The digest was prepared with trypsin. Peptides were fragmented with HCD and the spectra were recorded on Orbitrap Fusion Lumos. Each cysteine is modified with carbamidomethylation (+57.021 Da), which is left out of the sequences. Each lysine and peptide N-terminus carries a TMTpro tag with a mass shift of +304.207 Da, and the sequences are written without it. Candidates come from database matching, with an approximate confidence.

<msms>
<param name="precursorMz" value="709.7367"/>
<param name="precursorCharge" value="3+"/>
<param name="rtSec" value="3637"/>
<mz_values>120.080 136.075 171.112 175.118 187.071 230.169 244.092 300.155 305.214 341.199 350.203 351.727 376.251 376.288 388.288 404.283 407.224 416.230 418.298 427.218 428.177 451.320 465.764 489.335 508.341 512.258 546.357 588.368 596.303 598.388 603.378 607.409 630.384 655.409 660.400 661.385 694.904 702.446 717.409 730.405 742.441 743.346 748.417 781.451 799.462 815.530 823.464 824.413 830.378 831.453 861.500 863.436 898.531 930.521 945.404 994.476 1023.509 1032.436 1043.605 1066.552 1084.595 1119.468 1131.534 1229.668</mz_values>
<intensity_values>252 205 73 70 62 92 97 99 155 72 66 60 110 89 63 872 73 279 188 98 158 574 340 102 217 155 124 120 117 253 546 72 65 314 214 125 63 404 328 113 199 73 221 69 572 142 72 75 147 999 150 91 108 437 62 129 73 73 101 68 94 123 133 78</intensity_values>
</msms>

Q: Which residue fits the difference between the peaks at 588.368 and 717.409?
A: Gap: 129.041 | Match: glutamate (E) | Residue mass: 129.043

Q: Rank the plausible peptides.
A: VPSENVLGEVGSGFK (high)

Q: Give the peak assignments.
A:
451.32 → y1
598.39 → y2
655.41 → y3
742.44 → y4
799.46 → y5
898.53 → y6
1084.60 → y8
404.28 → b1
588.37 → b3
717.41 → b4
831.45 → b5
930.52 → b6
1043.61 → b7
1229.67 → b9
781.45 → y5-H2O
376.29 → a1
171.11 → LG internal
187.07 → GE internal
244.09 → EN internal
300.16 → LGE internal
428.18 → PSEN internal
120.08 → immonium F
305.21 → cleaved tag
Probably mixed in: AINVLLEGNPDTHSWEM(ox)VGK, charge 4, m/z 709.38; its peaks: b2 489.34, y2 508.34, b3 603.38, y3 607.41, b4 702.45, b5 815.53